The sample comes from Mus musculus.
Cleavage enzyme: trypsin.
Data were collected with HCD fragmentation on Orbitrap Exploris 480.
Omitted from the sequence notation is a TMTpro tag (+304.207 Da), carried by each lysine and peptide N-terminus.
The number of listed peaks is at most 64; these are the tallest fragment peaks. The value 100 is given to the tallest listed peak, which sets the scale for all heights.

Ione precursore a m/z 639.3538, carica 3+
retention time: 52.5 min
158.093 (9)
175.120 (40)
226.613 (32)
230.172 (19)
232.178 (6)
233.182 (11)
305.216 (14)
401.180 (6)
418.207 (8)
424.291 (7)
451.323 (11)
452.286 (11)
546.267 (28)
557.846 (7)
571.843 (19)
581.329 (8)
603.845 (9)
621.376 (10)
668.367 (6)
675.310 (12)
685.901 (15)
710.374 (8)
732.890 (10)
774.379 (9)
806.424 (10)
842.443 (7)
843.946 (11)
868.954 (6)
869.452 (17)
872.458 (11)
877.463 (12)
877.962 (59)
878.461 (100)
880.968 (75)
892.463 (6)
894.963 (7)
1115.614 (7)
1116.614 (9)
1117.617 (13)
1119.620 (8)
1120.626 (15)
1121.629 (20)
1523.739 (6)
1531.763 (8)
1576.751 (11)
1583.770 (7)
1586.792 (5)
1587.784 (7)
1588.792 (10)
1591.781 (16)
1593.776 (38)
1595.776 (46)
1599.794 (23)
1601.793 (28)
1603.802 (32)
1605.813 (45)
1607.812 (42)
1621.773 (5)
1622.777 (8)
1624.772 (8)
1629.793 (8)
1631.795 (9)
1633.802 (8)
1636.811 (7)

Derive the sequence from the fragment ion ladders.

Precursor neutral mass is 1915.040 Da (m/z 639.3538, charge state 3+).

Reading the y ions from the C-terminus, with water plus a proton (19.018) as the start:
y1 175.120: +156.102 = R
y(n) 418.207: +243.087 = possibly D + Q, or E + N, or G + W (order not shown)
y(n) 546.267: +128.060 = Q
y(n) 675.310: +129.043 = E
y(n) 774.379: +99.069 = V
Delta mass, final y ion to intact peptide (MH+): 1141.67 = a gap of unknown composition

Reading from the N-terminal end, the b series starts at a proton (1.007):
b1 452.286: +451.279 = F with the terminal +304.21
b2 581.329: +129.043 = E
b3 710.374: +129.045 = E

Given the precursor mass, the b ion at 710.374 and the y ion at 774.379 break bonds that are 432.30 apart: K(+304.21)

Reading, N- to C-terminus: FEEKVEQ[gap 243.087]R (unresolved stretches are given as masses).

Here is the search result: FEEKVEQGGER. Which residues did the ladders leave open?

243.087 Da is GGE, whose residues add up to 243.086.
Calculated mass 1915.030 Da; observed 1915.040 Da.

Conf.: confident, 99%
Fragment ions:
* 175.120 = y1
* 546.267 = y5
* 571.843 = b4++
* 685.901 = b6++
* 305.216 = whole tag
* 675.310 = y6
* 452.286 = b1
* 621.376 = b5++
* 732.890 = y10++
* 603.845 = y8++
* 774.379 = y7
* 158.093 = y1-NH3
* 418.207 = y4
* 581.329 = b2
* 710.374 = b3
* 424.291 = a1
* 668.367 = y9++
* 401.180 = y4-NH3